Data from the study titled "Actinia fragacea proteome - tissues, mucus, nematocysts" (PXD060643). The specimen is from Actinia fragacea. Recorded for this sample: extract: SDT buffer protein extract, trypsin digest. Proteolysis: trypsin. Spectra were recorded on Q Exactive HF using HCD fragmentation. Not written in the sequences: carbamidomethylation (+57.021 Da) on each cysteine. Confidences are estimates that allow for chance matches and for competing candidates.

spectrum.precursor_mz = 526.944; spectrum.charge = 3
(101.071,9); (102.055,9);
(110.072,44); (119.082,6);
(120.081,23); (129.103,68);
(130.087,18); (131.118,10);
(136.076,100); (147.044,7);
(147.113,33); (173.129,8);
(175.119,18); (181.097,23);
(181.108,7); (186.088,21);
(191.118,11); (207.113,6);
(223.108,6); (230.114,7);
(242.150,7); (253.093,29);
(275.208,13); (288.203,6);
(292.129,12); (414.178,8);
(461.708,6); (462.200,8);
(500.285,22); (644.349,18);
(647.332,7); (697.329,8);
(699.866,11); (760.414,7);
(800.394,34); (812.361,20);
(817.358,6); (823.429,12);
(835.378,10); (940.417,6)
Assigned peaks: y1+ at 147.113, y2+ at 275.208, y5+ at 647.332, y6+ at 760.414, y11++ at 644.349, b2+ at 292.129, y1-H2O+ at 129.103, y1-NH3+ at 130.087, y4-H2O+ at 500.285, y12-NH3++ at 699.866, Imm-Q at 101.071, Imm-E at 102.055, Imm-Y at 136.076
Candidate peptides:
* YQGQVDKLENEKK [90%]
Calculated monoisotopic mass: 1577.8049 Da
Explained intensity: 48%
Cleavages seen: 5 of 12